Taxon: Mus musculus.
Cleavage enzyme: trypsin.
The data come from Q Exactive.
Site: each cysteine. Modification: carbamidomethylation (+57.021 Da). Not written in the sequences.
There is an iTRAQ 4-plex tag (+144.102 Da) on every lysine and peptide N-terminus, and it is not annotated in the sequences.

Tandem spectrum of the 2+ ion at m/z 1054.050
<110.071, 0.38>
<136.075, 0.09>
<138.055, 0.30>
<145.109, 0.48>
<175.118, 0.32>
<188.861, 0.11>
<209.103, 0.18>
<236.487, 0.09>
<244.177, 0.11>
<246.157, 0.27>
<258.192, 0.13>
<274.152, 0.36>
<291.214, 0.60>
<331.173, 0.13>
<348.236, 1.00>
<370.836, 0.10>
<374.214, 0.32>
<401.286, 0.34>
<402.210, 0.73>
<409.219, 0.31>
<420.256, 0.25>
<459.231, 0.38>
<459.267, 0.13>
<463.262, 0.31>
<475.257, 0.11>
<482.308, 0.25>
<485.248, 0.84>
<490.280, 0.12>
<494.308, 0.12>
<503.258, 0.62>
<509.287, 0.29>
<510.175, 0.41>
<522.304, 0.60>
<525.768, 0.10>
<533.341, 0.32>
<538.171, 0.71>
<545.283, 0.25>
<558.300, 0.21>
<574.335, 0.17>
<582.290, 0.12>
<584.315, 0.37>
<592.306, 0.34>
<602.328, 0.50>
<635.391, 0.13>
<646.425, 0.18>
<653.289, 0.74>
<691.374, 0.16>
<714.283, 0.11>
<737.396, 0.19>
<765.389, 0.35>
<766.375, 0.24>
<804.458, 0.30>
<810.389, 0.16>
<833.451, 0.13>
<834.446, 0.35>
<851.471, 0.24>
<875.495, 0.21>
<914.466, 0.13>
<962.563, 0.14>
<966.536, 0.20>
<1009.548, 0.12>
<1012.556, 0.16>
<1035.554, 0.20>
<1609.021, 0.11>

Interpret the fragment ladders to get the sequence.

Precursor neutral mass is 2106.085 Da (m/z 1054.050, charge state 2+).

With water plus a proton (19.018) as the starting point, the y ladder from the C-terminus reads:
y1 291.214: +272.196 = K(+144.10)
y2 348.236: +57.022 = G
y3 463.262: +115.026 = D
y4 592.306: +129.044 = E
y5 691.374: +99.068 = V
y6 804.458: +113.084 = L/I
y7 875.495: +71.037 = A
y8 1012.556: +137.061 = H
Spacing between the final y ion and MH+: 1094.54 = an unread stretch

b series, reading in from the N-terminus, initial value a proton (1.007):
b1 274.152: +273.145 = E with the terminal +144.10
b2 331.173: +57.021 = G
b3 402.210: +71.037 = A
b4 503.258: +101.048 = T
b5 602.328: +99.070 = V
b6 765.389: +163.061 = Y

From b 765.389, y 1012.556 and the neutral mass: 330.15 = an unread stretch

Putting the steps together: EGATVY[gap 330.15]HALVEDGK. This is not a full sequence. Mass does not tell L from I, so L stands for either.

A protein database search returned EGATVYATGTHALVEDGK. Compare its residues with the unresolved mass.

ATGT accounts for the 330.15 gap (calc. 330.154).
The whole peptide comes to 2106.084 Da, against 2106.085 measured.

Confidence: near certain
Ions assigned: 110.071 -> Imm-H, 136.075 -> Imm-Y, 145.109 -> intact tag, 209.103 -> int. HA, 246.157 -> a1, 274.152 -> b1, 291.214 -> y1, 331.173 -> b2, 348.236 -> y2, 374.214 -> a3, 402.210 -> b3, 463.262 -> y3, 485.248 -> b4-H2O, 503.258 -> b4, 574.335 -> a5, 584.315 -> b5-H2O, 592.306 -> y4, 602.328 -> b5, 691.374 -> y5, 737.396 -> a6, 765.389 -> b6, 804.458 -> y6, 875.495 -> y7, 1012.556 -> y8